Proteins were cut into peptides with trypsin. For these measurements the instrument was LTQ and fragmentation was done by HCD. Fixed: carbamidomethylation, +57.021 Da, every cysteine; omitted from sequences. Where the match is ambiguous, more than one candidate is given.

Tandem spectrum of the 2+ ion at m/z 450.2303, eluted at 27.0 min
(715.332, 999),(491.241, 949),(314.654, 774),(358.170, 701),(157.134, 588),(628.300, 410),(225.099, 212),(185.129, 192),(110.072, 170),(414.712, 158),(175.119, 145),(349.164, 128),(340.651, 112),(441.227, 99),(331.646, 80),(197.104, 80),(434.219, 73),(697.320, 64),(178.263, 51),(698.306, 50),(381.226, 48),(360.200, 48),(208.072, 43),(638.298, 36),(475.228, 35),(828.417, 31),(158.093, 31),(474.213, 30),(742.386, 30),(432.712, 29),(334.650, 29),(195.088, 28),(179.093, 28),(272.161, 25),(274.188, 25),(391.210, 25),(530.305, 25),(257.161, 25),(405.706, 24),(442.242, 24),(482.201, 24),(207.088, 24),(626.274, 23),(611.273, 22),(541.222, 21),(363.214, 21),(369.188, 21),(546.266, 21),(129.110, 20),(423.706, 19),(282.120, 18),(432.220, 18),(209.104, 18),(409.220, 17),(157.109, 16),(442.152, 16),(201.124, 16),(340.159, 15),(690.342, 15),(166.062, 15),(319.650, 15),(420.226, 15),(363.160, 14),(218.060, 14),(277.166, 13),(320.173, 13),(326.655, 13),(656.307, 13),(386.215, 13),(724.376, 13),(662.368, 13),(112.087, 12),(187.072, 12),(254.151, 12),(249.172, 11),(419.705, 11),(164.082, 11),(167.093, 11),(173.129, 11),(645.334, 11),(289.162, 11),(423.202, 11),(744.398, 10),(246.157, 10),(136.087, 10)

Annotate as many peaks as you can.
  175.119 y1 +R
  274.188 y2 +V
  434.219 y3 +C
  491.241 y4 +G
  628.300 y5 +H
  314.654 y5++
  715.332 y6 +S
  358.170 y6++
  828.417 y7 +L
  414.712 y7++
  185.129 b2 +AL
  272.161 b3 +S
  409.220 b4 +H
  626.274 b6 +GC
  157.109 y1-H2O
  158.093 y1-NH3
  257.161 y2-NH3
  474.213 y4-NH3
  611.273 y5-NH3
  697.320 y6-H2O
  698.306 y6-NH3
  349.164 y6-H2O++
  405.706 y7-H2O++
  254.151 b3-H2O
  391.210 b4-H2O
  157.134 a2
  381.226 a4
  441.227 prec-H2O++
  167.093 HG-CO internal
  173.129 LS-CO internal
  195.088 HG internal
  197.104 SH-CO internal
  201.124 LS internal
  207.088 SH-H2O internal
  218.060 GC internal
  225.099 SH internal
  282.120 SHG internal
  442.152 SHGC internal
  110.072 Imm-H
  112.087 Imm-R-NH3

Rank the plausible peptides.
ALSHGCVR (99%)
Probable second peptide in the scan: RPDVQQR (2+, m/z 449.75): b3 369.188, y4 530.305, y5 645.334, b6 724.376, y6 742.386